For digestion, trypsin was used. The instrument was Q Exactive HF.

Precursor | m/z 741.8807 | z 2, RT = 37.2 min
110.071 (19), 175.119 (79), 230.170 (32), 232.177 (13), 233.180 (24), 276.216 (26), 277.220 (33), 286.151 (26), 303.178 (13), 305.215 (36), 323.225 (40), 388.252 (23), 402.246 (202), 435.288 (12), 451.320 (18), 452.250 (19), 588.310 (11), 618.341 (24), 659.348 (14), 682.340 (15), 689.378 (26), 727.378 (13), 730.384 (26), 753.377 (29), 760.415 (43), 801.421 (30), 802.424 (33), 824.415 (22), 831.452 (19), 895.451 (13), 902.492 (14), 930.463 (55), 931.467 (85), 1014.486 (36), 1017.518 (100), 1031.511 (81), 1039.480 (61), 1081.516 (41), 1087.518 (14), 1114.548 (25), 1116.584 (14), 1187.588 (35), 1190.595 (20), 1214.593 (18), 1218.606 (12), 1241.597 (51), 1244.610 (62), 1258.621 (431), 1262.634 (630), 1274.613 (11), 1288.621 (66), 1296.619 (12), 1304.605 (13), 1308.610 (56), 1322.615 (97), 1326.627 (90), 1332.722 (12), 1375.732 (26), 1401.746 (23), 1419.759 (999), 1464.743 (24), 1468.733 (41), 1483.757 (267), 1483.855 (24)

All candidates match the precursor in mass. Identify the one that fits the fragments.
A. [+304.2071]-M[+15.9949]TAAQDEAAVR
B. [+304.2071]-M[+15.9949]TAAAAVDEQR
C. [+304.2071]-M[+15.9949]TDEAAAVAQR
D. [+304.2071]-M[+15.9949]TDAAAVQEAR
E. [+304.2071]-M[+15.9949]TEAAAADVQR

E, namely [+304.2071]-M[+15.9949]TEAAAADVQR. b and y ions matched: 4 for A, 5 for B, 5 for C, 4 for D and 15 for E.

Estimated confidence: very high
Annotation:
ion	m/z
y1+	175.12
y2+	303.18
y3+	402.25
y5+	588.31
y6+	659.35
y7+	730.38
y8+	801.42
y9+	930.46
y10+	1031.51
b1+	452.25
b3+	682.34
b4+	753.38
b5+	824.42
b6+	895.45
b8+	1081.52
y2-NH3+	286.15
y10-NH3+	1014.49
b3-CH4SO+	618.34
b4-CH4SO+	689.38
b5-CH4SO+	760.42
b6-CH4SO+	831.45
b7-CH4SO+	902.49
b8-CH4SO+	1017.52
b9-CH4SO+	1116.58
cleaved tag	305.22